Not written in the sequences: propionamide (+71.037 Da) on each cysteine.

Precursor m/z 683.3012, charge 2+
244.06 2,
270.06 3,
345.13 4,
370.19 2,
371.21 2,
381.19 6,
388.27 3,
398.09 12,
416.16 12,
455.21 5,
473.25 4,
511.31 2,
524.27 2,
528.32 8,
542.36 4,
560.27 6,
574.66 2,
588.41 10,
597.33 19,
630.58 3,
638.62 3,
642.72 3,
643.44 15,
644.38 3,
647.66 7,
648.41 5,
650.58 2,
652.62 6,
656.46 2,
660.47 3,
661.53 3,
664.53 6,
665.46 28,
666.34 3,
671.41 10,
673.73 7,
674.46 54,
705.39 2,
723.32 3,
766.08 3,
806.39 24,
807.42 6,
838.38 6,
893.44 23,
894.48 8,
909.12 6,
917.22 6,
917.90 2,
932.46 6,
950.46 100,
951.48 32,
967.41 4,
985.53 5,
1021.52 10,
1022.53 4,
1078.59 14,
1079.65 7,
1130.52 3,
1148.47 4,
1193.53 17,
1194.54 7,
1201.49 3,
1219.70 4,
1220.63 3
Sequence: ATDGAGSYDFYAK
Confidence: 0.99
Could also be: none close
Mods: none
Molecular formula: C61H84N14O22
Monoisotopic mass: 1364.5885 Da
Error: -0.4 ppm
Cleavages seen: 10 of 12
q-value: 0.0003
Peak assignments: 381.19 [y3]; 528.32 [y4]; 643.44 [y5]; 806.39 [y6]; 893.44 [y7]; 950.46 [y8]; 1021.52 [y9]; 1078.59 [y10]; 1193.53 [y11]; 597.33 [y11(2+)]; 345.13 [b4]; 416.16 [b5]; 473.25 [b6]; 560.27 [b7]; 723.32 [b8]; 838.38 [b9]; 985.53 [b10]; 1148.47 [b11]; 932.46 [y8-H2O]; 588.41 [y11-H2O(2+)]; 270.06 [b3-H2O]; 398.09 [b5-H2O]; 455.21 [b6-H2O]; 705.39 [b8-H2O]; 967.41 [b10-H2O]; 1130.52 [b11-H2O]; 1201.49 [b12-H2O]; 388.27 [a5]; 674.46 [prec-H2O(2+)]; 644.38 [y5 iso1]; 807.42 [y6 iso1]; 894.48 [y7 iso1]; 951.48 [y8 iso1]; 1022.53 [y9 iso1]; 1079.65 [y10 iso1]; 1194.54 [y11 iso1]

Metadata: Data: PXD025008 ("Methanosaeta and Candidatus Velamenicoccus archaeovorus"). Digested with trypsin. MS/MS on LTQ Orbitrap Velos, fragmentation by CID. Fragments were measured at unit resolution, so match them within 0.5 m/z.